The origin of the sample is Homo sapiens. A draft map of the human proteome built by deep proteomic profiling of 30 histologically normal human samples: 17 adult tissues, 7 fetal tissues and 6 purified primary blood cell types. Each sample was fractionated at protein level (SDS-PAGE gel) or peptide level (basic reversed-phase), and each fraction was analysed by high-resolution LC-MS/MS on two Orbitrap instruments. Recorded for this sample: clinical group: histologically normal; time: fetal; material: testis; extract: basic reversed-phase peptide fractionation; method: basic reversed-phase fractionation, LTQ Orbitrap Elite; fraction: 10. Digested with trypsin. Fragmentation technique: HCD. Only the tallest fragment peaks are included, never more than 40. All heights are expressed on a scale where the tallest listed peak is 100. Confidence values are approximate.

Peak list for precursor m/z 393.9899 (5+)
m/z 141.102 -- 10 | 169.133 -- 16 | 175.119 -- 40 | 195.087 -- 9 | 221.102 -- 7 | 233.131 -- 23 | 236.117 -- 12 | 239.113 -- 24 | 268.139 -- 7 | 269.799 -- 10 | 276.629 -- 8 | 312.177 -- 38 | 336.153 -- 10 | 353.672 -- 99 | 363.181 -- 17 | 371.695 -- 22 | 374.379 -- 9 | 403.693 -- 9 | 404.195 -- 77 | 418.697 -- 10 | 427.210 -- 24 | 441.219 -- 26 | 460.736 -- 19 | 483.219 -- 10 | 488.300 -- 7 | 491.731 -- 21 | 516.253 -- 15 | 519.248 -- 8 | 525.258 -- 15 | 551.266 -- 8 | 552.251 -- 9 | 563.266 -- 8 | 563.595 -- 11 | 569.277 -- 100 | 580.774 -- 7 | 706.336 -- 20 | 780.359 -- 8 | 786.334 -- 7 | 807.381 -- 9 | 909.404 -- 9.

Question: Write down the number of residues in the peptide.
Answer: 15 residues in total.

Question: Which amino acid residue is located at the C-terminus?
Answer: Arginine, written R.

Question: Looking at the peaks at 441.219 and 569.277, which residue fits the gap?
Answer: For a gap of 128.058, the match is glutamine (Q), with residue mass 128.059.

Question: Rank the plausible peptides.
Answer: M[+15.9949]IDERQQELTHQEHR (confident)

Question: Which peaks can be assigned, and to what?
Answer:
m/z 569.277: y4
m/z 353.672: y5++
m/z 404.195: y6++
m/z 175.119: y1
m/z 312.177: y2
m/z 441.219: y3
m/z 239.113: TH internal
m/z 233.131: a2
m/z 706.336: y5
m/z 460.736: y7++
m/z 516.253: y8-H2O++
m/z 525.258: y8++
m/z 236.117: y5+++
m/z 269.799: y6+++
m/z 807.381: y6
m/z 552.251: b13+++
m/z 276.629: y4-NH3++
m/z 551.266: y4-H2O
m/z 221.102: TH-H2O internal
m/z 580.774: y9-NH3++

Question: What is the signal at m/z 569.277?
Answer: The peak at m/z 569.277 comes from y4, that is, the last 4 residues (QEHR), charge 1+.

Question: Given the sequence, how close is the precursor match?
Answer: m/z (calc) = 393.9897; error = +0.4 ppm.

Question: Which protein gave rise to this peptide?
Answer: Vinculin (VCL, P18206), residues 174 to 188.